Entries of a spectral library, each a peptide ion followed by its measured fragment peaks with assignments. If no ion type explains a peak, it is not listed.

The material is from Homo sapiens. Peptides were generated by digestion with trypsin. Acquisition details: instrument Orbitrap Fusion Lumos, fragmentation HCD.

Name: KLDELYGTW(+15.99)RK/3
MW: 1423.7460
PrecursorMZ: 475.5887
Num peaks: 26
129.102 72 y1-H2O
130.086 13 y1-NH3
136.076 100 immonium Y
147.113 18 y1
201.123 8 internal LD-CO
217.082 5 internal DE-CO
229.118 10 internal LD
245.077 14 internal DE
286.188 4 y2-NH3
303.214 3 y2
357.213 4 b3
358.161 14 internal LDE
469.229 8 b4-NH3
486.257 6 b4
487.276 6 y3-H2O
505.288 7 y3
571.345 7 a5
582.314 5 b5-NH3
599.339 9 b5
606.336 5 y4
645.346 4 y5-H2O
663.357 34 y5
808.407 3 y6-H2O
809.405 3 y6-H2O 13C
826.419 14 y6
939.501 4 y7
P(correct): 0.90

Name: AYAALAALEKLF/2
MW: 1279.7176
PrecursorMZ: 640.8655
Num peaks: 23
120.081 91 immonium F
136.076 86 immonium Y
166.086 34 y1
207.113 100 a2
235.108 84 b2
256.166 35 internal AAL
279.171 10 y2
306.145 97 b3
314.171 10 internal ALE
327.202 38 internal AALA
371.229 26 internal LEK
377.182 32 b4
385.208 18 internal AALE
407.265 27 y3
419.229 9 internal YAAL
462.272 10 a5
490.266 12 b5
536.307 13 y4
561.302 16 b6
632.339 12 b7
720.430 11 y6
791.466 15 y7
904.549 9 y8
P(correct): 0.99